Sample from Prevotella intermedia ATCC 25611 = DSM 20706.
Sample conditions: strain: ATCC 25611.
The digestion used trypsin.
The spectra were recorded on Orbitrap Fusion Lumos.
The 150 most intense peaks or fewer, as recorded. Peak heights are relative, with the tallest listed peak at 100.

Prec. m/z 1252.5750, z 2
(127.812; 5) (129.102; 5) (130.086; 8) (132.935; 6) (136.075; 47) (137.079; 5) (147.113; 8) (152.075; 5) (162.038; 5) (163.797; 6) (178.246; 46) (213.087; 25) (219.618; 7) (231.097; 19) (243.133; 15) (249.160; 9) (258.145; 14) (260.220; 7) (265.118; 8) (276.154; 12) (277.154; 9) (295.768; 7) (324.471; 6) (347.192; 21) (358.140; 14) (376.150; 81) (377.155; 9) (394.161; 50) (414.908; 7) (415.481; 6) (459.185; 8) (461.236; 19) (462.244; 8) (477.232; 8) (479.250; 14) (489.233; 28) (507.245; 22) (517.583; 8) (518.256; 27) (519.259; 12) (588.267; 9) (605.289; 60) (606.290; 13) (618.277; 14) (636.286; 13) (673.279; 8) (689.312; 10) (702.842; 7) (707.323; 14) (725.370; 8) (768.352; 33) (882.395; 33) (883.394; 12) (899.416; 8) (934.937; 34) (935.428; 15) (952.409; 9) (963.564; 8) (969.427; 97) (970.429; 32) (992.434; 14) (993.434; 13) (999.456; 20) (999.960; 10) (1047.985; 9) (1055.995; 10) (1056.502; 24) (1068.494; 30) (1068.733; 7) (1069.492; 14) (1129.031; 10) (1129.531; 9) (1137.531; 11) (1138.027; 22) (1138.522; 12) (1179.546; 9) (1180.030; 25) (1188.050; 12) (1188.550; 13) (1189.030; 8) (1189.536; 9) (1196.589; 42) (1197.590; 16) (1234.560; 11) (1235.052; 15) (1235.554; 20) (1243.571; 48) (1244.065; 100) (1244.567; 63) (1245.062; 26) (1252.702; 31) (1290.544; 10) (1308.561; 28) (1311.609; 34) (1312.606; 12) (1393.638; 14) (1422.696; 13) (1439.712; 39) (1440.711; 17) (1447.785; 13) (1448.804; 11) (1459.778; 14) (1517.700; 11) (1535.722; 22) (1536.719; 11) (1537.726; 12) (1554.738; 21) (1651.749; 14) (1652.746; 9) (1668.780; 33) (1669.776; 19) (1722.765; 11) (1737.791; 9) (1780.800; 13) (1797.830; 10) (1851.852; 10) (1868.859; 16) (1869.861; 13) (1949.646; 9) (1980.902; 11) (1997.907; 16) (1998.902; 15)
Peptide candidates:
1) ETYLEAENGK[+58.0055]DKVSNYSGNAEK - moderate, 65%
2) anything else - very weak, 35%
Ion assignments: {"147.11": "y(1)+", "276.15": "y(2)+", "347.19": "y(3)+", "461.24": "y(4)+", "518.26": "y(5)+", "605.29": "y(6)+", "768.35": "y(7)+", "882.40": "y(8)+", "969.43": "y(9)+", "1068.49": "y(10)+", "1196.59": "y(11)+", "1311.61": "y(12)+", "1554.74": "y(14)+", "1668.78": "y(15)+", "1797.83": "y(16)+", "899.42": "y(16)++", "1868.86": "y(17)+", "934.94": "y(17)++", "1997.91": "y(18)+", "999.46": "y(18)++", "1056.00": "y(19)++", "1137.53": "y(20)++", "1188.05": "y(21)++", "231.10": "b(2)+", "394.16": "b(3)+", "507.25": "b(4)+", "636.29": "b(5)+", "707.32": "b(6)+", "1308.56": "b(11)+", "1535.72": "b(13)+", "129.10": "y(1)-H2O+", "130.09": "y(1)-NH3+", "258.15": "y(2)-H2O+", "588.27": "y(6)-NH3+", "952.41": "y(9)-NH3+", "1537.73": "y(14)-NH3+", "1651.75": "y(15)-NH3+", "1780.80": "y(16)-NH3+", "213.09": "b(2)-H2O+", "376.15": "b(3)-H2O+", "489.23": "b(4)-H2O+", "618.28": "b(5)-H2O+", "689.31": "b(6)-H2O+", "1290.54": "b(11)-H2O+", "1517.70": "b(13)-H2O+", "479.25": "a(4)+", "1243.57": "precursor-H2O++", "1244.07": "precursor-NH3++", "243.13": "internal LE", "249.16": "internal YL-CO", "265.12": "internal TY", "277.15": "internal YL", "477.23": "internal YLEA", "136.08": "Imm-Y", "137.08": "Imm-Y M+1", "377.16": "b(3)-H2O+ M+1", "519.26": "y(5)+ M+1", "606.29": "y(6)+ M+1", "883.39": "y(8)+ M+1", "970.43": "y(9)+ M+1", "999.96": "y(18)++ M+1", "1056.50": "y(19)++ M+1", "1069.49": "y(10)+ M+1", "1138.03": "y(20)++ M+1", "1138.52": "y(20)++ M+2", "1188.55": "y(21)++ M+1", "1197.59": "y(11)+ M+1", "1244.57": "precursor-NH3++ M+1", "1245.06": "precursor-NH3++ M+2", "1312.61": "y(12)+ M+1", "1536.72": "b(13)+ M+1", "1652.75": "y(15)-NH3+ M+1", "1669.78": "y(15)+ M+1", "1869.86": "y(17)+ M+1", "1998.90": "y(18)+ M+1"}